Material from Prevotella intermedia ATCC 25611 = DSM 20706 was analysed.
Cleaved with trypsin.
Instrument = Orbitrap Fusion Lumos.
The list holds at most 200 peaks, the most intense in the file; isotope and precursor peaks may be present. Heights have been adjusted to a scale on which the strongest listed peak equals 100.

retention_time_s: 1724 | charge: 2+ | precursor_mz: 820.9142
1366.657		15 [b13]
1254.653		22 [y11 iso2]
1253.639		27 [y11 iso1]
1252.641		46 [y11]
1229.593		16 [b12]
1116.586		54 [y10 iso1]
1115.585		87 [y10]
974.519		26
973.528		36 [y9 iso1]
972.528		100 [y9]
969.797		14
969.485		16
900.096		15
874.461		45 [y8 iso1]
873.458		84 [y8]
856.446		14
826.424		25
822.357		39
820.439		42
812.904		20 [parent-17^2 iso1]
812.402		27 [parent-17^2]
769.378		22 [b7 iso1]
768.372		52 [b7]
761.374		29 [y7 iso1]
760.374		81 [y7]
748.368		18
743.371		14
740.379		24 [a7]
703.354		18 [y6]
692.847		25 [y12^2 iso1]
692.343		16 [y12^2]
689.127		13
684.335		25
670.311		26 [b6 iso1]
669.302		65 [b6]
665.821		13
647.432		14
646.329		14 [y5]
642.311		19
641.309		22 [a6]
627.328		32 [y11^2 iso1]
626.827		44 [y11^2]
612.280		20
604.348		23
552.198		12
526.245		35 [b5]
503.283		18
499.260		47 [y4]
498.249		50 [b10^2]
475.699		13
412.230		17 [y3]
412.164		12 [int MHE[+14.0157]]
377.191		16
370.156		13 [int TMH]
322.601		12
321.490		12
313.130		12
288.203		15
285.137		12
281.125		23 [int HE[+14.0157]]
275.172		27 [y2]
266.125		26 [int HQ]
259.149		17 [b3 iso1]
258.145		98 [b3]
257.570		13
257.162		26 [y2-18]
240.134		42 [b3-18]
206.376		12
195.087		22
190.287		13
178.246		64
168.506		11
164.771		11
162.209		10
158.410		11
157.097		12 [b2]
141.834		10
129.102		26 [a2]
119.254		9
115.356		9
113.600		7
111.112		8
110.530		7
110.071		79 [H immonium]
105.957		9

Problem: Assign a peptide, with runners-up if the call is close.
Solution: GVTMHE[+14.0157]VIGGFSHQK
Match probability: 0.90

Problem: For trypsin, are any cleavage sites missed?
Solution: None.

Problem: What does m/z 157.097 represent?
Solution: The annotation at m/z 157.097 is b2, which stands for the first 2 residues (GV), charge 1+.

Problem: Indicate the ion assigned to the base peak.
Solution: The signal at m/z 972.528 corresponds to y9, namely the last 9 residues (VIGGFSHQK), charge 1+.